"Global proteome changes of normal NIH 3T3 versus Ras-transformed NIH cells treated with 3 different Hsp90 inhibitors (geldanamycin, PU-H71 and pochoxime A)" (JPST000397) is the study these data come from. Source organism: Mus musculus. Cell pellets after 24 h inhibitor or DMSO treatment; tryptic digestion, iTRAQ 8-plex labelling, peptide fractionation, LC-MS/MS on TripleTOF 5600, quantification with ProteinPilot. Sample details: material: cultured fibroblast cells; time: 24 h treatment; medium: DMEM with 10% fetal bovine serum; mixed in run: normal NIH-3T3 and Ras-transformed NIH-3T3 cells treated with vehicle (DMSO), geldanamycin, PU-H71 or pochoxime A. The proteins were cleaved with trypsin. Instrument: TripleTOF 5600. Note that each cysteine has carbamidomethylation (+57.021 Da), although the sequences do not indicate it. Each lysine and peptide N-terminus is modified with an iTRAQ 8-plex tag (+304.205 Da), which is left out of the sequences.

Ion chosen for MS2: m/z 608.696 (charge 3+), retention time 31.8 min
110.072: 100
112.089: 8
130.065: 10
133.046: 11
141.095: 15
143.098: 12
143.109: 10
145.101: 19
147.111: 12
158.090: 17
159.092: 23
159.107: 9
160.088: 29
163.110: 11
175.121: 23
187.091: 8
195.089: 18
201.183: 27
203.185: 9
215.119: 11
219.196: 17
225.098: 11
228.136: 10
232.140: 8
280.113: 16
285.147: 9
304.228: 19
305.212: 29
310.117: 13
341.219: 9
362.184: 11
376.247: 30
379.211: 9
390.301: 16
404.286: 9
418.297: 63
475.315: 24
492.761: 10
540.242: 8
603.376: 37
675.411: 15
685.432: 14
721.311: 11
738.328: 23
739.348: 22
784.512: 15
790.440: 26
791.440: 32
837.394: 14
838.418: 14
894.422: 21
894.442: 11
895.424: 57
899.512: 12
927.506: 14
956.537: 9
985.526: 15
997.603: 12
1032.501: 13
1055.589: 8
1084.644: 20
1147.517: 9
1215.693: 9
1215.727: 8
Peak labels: 175.121 y1 +R; 232.140 y2 +G; 685.432 y6; 784.512 y7 +V; 997.603 y9 +NV; 1084.644 y10 +S; 376.247 b1 +A; 475.315 b2 +V; 603.376 b3 +Q; 158.090 y1-NH3; 341.219 int INL; 110.072 immonium H; 305.212 cleaved tag
Best match: AVQHSNVVINLIGR
Confidence: very strong, 99%
Molecular formula: C73[13C]7H138N25[15N]O22; Bond coverage: 9 of 13; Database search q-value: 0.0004; From protein: NADH dehydrogenase [ubiquinone] 1 alpha subcomplex subunit 9, mitochondrial (Ndufa9, Q9DC69); Order not fixed by the main ion series: N6-V7, I9-I12
Probable second peptide in the scan: LWADHGVQACFGR (3+), giving 675.411 b3; 738.328 y6; 790.440 b4; 894.422 y8